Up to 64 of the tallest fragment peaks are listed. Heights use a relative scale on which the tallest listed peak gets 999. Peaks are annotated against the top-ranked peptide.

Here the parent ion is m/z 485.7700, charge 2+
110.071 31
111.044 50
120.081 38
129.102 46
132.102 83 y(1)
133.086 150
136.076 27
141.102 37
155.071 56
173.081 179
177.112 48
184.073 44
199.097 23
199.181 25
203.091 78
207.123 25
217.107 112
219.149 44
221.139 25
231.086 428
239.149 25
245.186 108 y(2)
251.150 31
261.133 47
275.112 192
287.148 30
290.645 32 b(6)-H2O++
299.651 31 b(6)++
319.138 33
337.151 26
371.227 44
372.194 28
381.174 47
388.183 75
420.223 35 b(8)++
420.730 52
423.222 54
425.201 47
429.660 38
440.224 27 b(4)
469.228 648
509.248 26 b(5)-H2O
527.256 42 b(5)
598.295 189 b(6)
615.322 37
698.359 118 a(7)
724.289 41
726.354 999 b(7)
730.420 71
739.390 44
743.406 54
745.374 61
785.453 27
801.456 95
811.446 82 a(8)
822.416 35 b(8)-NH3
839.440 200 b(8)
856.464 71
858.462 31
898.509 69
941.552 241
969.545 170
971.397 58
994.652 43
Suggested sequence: RPADSAQLL
How sure: 98%
Formula: C41H71N13O14; Monoisotopic mass: 969.5243 Da; Cleavages seen: 5 of 8; Species: Homo sapiens; Residues whose order the peaks leave open: R1-D4

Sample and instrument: The biological source of the sample is Homo sapiens. Experimental condition: material: primary tumor tissue (colon); clinical group: colorectal adenocarcinoma; extract: HLA class I peptides (W6/32 immunoprecipitation). Was there a digestion step? No, the peptides were measured without protease treatment. Which instrument? Orbitrap Ascend.